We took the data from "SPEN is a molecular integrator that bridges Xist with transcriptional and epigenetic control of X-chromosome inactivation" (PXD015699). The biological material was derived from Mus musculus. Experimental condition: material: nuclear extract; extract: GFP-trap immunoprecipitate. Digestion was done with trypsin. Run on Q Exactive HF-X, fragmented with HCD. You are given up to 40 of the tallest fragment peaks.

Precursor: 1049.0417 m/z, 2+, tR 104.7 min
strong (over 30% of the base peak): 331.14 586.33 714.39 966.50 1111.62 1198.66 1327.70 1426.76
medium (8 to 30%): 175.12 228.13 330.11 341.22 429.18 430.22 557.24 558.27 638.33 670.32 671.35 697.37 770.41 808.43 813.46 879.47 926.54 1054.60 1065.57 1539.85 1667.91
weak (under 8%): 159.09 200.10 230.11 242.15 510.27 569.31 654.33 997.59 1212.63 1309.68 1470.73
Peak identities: 175.12 is y1; 200.10 is b2; 586.33 is y5-NH3; 654.33 is b6-NH3; 671.35 is b6; 770.41 is b7; 1309.68 is y11-H2O; 1327.70 is y11; 1426.76 is y12
Interpretation: AQQEITVQQLM[Oxidation]AHLDSIR [uncertain, 50%]; AQQETIVQQLM[Oxidation]AHLDSIR [outside chance, 10%]; other [uncertain, 40%]
The order of two neighbouring residues is in doubt.
Observed mass: 2096.069 Da